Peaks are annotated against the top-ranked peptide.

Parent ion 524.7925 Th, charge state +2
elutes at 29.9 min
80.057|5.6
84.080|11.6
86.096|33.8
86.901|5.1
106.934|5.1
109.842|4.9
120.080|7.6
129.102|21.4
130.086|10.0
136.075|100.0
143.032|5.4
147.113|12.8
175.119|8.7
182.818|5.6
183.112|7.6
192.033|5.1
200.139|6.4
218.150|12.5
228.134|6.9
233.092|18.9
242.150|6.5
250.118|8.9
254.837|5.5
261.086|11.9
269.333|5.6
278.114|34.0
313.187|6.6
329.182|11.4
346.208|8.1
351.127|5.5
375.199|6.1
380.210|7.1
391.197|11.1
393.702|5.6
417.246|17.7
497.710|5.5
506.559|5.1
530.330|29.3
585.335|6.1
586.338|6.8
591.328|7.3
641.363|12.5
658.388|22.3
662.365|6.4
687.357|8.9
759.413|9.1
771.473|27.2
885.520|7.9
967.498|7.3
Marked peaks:
mz,ion
147.113,y1
218.150,y2
346.208,y3
417.246,y4
530.330,y5
658.388,y6
771.473,y7
885.520,y8
278.114,b2
391.197,b3
129.102,y1-H2O
130.086,y1-NH3
200.139,y2-H2O
329.182,y3-NH3
641.363,y6-NH3
261.086,b2-NH3
250.118,a2
228.134,int. NL
242.150,int. LQ
313.187,int. QLA
84.080,immonium K-NH3
86.096,immonium L/I
136.075,immonium Y
Top candidate: YNLQLAQAK - 99%
Modified residues: none
Chemical formula: C47H77N13O14
Monoisotopic mass: 1047.5713 Da
Precursor error: -0.8 ppm
Explained intensity: 71%
Bond coverage: 8 of 8
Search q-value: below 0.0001
Residues whose order the peaks leave open: none

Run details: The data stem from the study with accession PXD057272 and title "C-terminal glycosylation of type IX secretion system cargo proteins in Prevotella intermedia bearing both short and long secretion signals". Species: Prevotella intermedia ATCC 25611 = DSM 20706. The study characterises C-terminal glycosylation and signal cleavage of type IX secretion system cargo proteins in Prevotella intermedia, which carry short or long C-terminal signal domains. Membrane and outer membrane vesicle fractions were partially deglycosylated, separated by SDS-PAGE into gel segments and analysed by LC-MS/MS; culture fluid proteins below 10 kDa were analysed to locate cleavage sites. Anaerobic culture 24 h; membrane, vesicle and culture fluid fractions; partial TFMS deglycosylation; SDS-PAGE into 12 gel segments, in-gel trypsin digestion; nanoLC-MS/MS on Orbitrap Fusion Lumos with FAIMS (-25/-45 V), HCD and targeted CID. Conditions of this sample: strain: ATCC 25611; medium: brain-heart infusion and tryptic soy broth with hemin, vitamin K and cysteine; time: 24 h growth. Protein digestion was performed with trypsin. Source instrument: Orbitrap Fusion Lumos.